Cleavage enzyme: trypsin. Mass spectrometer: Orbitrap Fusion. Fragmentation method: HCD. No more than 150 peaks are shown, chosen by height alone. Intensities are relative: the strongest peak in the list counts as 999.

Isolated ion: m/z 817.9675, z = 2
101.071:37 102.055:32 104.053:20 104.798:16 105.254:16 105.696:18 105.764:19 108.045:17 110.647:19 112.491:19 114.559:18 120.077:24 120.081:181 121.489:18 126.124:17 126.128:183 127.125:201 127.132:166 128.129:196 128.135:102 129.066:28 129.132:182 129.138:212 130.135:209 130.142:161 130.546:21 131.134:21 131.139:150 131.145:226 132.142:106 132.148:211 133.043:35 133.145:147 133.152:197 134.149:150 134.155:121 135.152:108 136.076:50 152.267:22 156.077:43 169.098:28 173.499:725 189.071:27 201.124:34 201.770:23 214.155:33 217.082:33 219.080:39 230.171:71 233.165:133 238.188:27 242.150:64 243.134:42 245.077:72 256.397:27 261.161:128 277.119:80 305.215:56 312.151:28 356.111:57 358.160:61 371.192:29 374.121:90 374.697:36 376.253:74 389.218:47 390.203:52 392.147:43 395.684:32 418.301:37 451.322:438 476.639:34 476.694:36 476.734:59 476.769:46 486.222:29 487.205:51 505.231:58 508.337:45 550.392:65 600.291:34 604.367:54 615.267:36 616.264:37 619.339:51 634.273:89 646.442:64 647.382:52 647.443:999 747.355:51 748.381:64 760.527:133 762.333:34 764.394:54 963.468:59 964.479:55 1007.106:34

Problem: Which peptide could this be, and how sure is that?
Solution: FIEDELQIPVK(+304.21) (prob. 99%)

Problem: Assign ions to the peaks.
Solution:
mz,ion
101.071,immonium Q
102.055,immonium E
120.081,immonium F
126.124,tag reporter
126.128,tag reporter
127.125,tag reporter
127.132,tag reporter
128.129,tag reporter
128.135,tag reporter
129.132,tag reporter
129.138,tag reporter
130.135,tag reporter
130.142,tag reporter
131.134,tag reporter
131.139,tag reporter
131.145,tag reporter
132.142,tag reporter
132.148,tag reporter
133.145,tag reporter
133.152,tag reporter
134.149,tag reporter
134.155,tag reporter
135.152,tag reporter
214.155,int(LQ-CO)
217.082,int(ED-CO)
233.165,a2
242.150,int(LQ)
243.134,int(IE)
245.077,int(ED)
261.161,b2
305.215,whole tag
356.111,int(EDE-H2O)
358.160,int(IED)
371.192,int(ELQ)
374.121,int(EDE)
390.203,b3
451.322,y1
486.222,int(DELQ)
487.205,int(IEDE)
505.231,b4
550.392,y2
616.264,b5-H2O
634.273,b5
647.443,y3
747.355,b6
760.527,y4

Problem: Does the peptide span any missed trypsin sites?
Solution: Missed sites: 0.

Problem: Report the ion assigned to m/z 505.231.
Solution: The signal at m/z 505.231 corresponds to b4, namely the first 4 residues (FIED), charge 1+.

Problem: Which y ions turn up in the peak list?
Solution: y1, y2, y3 and y4.